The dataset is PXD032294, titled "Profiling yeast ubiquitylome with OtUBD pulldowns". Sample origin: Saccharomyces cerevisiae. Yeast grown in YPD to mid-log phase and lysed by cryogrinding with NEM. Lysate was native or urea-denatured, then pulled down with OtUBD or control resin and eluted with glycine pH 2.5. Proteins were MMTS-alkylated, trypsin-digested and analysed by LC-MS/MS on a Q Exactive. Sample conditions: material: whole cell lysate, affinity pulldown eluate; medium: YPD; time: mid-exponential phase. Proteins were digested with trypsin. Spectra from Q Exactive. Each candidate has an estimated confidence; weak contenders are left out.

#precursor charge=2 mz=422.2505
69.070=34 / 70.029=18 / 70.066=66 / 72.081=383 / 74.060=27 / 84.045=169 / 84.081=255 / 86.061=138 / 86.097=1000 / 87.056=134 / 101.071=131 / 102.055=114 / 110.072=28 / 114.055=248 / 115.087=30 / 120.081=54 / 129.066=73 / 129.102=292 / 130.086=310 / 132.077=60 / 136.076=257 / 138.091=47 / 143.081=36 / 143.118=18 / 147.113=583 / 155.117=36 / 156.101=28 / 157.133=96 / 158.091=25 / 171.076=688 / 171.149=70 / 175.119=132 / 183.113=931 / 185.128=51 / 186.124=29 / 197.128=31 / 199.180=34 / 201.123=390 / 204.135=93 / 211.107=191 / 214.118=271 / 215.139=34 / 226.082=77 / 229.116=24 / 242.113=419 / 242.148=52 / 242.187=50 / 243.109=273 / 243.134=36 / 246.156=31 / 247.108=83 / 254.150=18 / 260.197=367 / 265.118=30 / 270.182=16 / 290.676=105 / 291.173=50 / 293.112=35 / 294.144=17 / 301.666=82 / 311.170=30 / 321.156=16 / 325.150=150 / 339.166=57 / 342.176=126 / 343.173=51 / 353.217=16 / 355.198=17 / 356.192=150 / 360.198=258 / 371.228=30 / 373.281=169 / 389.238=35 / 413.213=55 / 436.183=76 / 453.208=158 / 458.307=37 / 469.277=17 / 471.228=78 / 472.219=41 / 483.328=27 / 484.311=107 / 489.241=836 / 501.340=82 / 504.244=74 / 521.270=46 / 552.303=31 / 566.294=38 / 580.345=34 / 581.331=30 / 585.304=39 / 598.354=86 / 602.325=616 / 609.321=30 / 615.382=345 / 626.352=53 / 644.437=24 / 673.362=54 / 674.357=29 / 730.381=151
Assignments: 72.08 imm(V), 84.05 imm(E-H2O), 84.08 imm(K-NH3), 86.10 imm(L/I), 87.06 imm(N), 101.07 imm(Q), 102.06 a1, 129.10 y1-H2O, 130.09 y1-NH3, 147.11 y1, 201.12 a2, 211.11 b2-H2O, 229.12 b2, 242.19 y2-H2O, 260.20 y2, 325.15 b3-H2O, 342.18 internal VNQ, 356.19 internal NQL, 373.28 y3, 453.21 b4-H2O, 469.28 internal NQLL, 483.33 y4-H2O, 484.31 y4-NH3, 501.34 y4, 566.29 b5-H2O, 598.35 y5-NH3, 615.38 y5
Peptide call: EVNQLLK, probability 99%
Monoisotopic mass: 842.4862 Da
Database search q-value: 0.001
Observed mass: 842.486 Da